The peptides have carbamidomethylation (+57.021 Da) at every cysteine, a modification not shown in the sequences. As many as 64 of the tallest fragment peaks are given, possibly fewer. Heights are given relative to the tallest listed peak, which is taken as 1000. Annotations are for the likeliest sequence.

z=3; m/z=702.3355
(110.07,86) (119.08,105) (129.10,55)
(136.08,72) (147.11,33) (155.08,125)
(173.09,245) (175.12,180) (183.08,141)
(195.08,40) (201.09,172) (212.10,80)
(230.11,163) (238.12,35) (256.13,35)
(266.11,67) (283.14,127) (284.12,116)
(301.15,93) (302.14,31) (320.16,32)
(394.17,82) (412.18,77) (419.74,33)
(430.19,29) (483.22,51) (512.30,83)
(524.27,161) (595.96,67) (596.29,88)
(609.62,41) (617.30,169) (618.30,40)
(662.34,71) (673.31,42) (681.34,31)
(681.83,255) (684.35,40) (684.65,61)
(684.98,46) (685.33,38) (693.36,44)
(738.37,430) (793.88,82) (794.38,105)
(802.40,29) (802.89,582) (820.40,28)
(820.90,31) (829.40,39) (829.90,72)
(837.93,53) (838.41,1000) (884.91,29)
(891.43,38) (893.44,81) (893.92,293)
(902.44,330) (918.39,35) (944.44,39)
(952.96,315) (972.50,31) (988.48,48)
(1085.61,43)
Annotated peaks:
- 110.07: Imm-H
- 136.08: Imm-Y
- 173.09: a_2
- 175.12: y_1
- 183.08: b_2-18
- 201.09: b_2
- 212.10: int. TQ-18
- 230.11: int. TQ
- 283.14: int. ATQ-18
- 284.12: b_3-18
- 301.15: int. ATQ
- 302.14: b_3
- 412.18: b_4-18
- 430.19: b_4
- 483.22: b_5-18
- 512.30: y_4
- 524.27: y_8^2
- 617.30: y_10^2
- 673.31: y_11-17^2
- 681.83: y_11^2
- 738.37: y_12^2
- 793.88: y_13-18^2
- 794.38: y_13-17^2
- 802.89: y_13^2
- 829.40: y_14-18^2
- 829.90: y_14-17^2
- 838.41: y_14^2
- 891.43: y_7
- 893.44: y_15-18^2
- 893.92: y_15-17^2
- 902.44: y_15^2
- 944.44: y_16-17^2
- 952.96: y_16^2
- 988.48: y_17^2
Best hit: EATQAEIEADRSYQ(deam)HSLR
Conf.: fairly confident, 95%
Modified residues: deamidation on Q14; Molecular formula: C87H137N27O34; Mass error: +1.2 ppm; Backbone bonds with an ion: 12 of 17; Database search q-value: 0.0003; Source protein: Laminin subunit gamma-2 (LAMC2, Q13753); Organism: Homo sapiens; Precursor neutral mass: 2103.985 Da

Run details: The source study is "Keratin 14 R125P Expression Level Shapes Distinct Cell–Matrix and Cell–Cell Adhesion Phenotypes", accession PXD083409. The analysed material came from Homo sapiens. Experimental condition: material: integrin adhesion complexes from keratinocytes; time: 72 h culture; extract: DTBP-crosslinked integrin adhesion complex isolation, in-gel trypsin digestion. The proteins were cleaved with trypsin. The mass spectrometer was Q Exactive HF.